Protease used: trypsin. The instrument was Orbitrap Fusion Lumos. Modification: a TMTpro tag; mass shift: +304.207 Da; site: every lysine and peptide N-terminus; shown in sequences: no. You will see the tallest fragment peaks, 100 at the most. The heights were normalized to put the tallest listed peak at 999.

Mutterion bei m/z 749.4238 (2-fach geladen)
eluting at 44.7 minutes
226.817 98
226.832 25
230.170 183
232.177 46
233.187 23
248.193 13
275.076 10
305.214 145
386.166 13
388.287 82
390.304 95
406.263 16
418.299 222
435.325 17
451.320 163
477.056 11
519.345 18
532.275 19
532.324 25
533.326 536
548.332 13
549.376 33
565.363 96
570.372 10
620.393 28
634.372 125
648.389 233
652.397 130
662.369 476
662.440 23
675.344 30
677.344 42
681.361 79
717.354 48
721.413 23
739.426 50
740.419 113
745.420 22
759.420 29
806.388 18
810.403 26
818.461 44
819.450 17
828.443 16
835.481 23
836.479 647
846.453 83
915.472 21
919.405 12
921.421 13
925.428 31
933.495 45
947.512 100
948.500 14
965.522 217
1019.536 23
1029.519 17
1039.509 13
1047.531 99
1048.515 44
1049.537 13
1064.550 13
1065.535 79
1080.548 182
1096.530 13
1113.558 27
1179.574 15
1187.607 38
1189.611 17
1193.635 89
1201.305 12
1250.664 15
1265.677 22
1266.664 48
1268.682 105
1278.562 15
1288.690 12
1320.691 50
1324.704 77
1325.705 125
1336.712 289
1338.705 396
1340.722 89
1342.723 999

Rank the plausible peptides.
LDEPSSNK
Match confidence: 99%

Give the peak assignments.
- 305.214: intact tag
- 386.166: PSSN internal
- 390.304: a1
- 418.299: b1
- 451.320: y1
- 533.326: b2
- 548.332: y2-NH3
- 565.363: y2
- 634.372: a3
- 652.397: y3
- 662.369: b3
- 721.413: y4-H2O
- 739.426: y4
- 740.419: prec-H2O++
- 759.420: b4
- 818.461: y5-H2O
- 819.450: y5-NH3
- 828.443: b5-H2O
- 836.479: y5
- 846.453: b5
- 915.472: b6-H2O
- 947.512: y6-H2O
- 948.500: y6-NH3
- 965.522: y6
- 1019.536: a7
- 1029.519: b7-H2O
- 1047.531: b7
- 1080.548: y7

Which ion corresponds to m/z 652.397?
m/z 652.397 is y3: the last 3 residues (SNK), charge 1+.